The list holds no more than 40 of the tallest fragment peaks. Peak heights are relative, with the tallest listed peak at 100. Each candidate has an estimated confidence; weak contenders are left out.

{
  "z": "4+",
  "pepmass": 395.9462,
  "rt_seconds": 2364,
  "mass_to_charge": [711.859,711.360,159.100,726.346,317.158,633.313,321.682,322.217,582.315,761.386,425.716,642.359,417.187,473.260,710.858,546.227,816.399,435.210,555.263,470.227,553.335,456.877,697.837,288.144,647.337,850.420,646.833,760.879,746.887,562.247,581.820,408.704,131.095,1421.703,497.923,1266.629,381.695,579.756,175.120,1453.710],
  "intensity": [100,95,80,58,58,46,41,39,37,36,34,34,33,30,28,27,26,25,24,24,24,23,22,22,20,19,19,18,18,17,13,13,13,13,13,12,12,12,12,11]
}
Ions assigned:
z1 +K 131.095
z3 +EG 317.158
z4 +R 473.260
z7^2 +HC(cam)V 435.210
z9^2 +EC(cam) 579.756
c5 553.335
c7 +C(cam)H 850.420
c7^2 425.716
c9^2 +C(cam)V 555.263
c10^2 +R 633.313
c11^2 +E 697.837
c12^2 +G 726.346
Candidate: LVPPEC(cam)HC(cam)VREGK [99%]
Molecular formula: C66H109N21O20S2
Calculated mass: 1579.7599 Da
Explained intensity: 31%
Bond coverage: 8 of 12
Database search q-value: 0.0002
Protein's organism: Mus musculus
Observed mass: 1579.756 Da

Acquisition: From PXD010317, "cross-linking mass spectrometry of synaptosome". Sample source (organism): Mus musculus. Conditions of this sample: run type: fraction series; strain: C57BL/6; material: hippocampus; extract: synaptosome fraction; treatment: DSSO cross-linking; fraction: SCX fraction 19. Peptides were generated by digestion with trypsin. Spectra were recorded on LTQ Orbitrap Elite using ETD fragmentation.